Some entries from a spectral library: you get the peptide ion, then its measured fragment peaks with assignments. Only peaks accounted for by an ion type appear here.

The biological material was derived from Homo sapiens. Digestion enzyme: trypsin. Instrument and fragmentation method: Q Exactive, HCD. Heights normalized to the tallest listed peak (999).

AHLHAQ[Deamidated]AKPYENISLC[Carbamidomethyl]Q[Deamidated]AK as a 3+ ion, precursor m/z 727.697
102.055 76 E immonium
110.072 300 H immonium
129.102 902 y(1)-H2O
130.086 232 y(1)-NH3
136.076 261 Y immonium
147.113 270 y(1)
181.108 87 a(2)
209.103 999 b(2)
218.150 84 y(2)
223.155 61 internal HL-CO
251.151 83 internal HL
322.187 454 b(3)
338.144 76 internal HAQ[Deamidated]
409.181 71 internal HAQ[Deamidated]A
451.230 66 internal LHAQ[Deamidated]
507.223 83 y(4)
530.284 90 b(5)
620.314 75 y(5)
707.336 259 y(6)
730.365 75 b(7)
858.461 109 b(8)
930.459 91 y(16)++
1323.605 277 y(11)
Assignment confidence: 95%

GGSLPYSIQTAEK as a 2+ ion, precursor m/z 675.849
101.071 73 Q immonium
102.055 70 E immonium
129.102 596 y(1)-H2O
130.086 116 y(1)-NH3
136.075 769 Y immonium
147.112 206 y(1)
173.128 999 internal SL-CO
174.087 98 a(3)
183.112 66 internal SL-H2O
184.071 248 b(3)-H2O
201.123 300 internal SL
202.082 515 b(3)
233.128 346 internal PY-CO
242.148 52 internal IQ
258.144 56 y(2)-H2O
261.123 163 internal PY
276.155 58 y(2)
287.170 280 a(4)
297.155 215 b(4)-H2O
315.167 59 b(4)
330.144 120 internal PYS-H2O
347.193 86 y(3)
348.155 151 internal PYS
364.186 54 internal YSI
448.238 195 y(4)
461.239 54 y(8)-H2O++
509.762 78 y(9)-H2O++
518.768 260 y(9)++
558.284 61 y(5)-H2O
559.275 105 y(5)-NH3
576.298 141 y(5)
589.300 108 internal PYSIQ
689.379 145 y(6)
776.414 474 y(7)
903.456 54 b(9)
939.476 215 y(8)
1036.529 799 y(9)
Assignment confidence: 99%